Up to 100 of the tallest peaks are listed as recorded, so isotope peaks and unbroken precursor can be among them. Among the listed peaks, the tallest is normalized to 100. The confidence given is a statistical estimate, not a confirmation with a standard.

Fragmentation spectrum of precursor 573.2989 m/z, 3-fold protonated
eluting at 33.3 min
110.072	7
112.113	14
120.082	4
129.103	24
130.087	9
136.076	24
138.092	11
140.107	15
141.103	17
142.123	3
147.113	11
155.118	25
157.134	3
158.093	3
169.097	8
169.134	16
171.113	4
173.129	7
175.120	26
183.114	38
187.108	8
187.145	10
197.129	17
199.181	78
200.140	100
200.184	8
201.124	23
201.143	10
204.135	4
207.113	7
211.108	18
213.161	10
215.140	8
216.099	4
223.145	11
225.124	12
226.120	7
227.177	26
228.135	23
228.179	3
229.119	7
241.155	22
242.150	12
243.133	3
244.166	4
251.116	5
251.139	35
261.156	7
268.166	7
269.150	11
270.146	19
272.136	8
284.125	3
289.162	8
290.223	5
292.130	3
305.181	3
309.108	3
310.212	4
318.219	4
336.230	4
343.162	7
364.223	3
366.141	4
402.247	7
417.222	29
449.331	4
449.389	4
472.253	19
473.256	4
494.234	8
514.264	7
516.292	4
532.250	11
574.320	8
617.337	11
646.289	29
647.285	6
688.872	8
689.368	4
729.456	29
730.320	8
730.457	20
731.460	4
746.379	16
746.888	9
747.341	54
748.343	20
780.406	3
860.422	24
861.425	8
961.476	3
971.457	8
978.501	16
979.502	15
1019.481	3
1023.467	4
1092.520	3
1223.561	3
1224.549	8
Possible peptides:
#1 TGNKN(deam)KITITNDQNR	possible, 55%
#2 TGN(deam)KNKITITNDQNR	possible, 45%
Source protein: Endoplasmic reticulum chaperone BiP (HSPA5, P11021) | Residues: 518-532 | Species: Homo sapiens
Matched peaks under the best match:
y1-NH3	158.09
y1	175.12
y2-NH3	272.14
y2	289.16
y3	417.22
y4	532.25
y5	646.29
y6-NH3	730.32
y6	747.34
y6 isotope	748.34
y13^2+	780.41
y7	860.42
y7 isotope	861.43
y8	961.48

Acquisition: Sampled organism(s): Homo sapiens. Peptide fragmentation: HCD.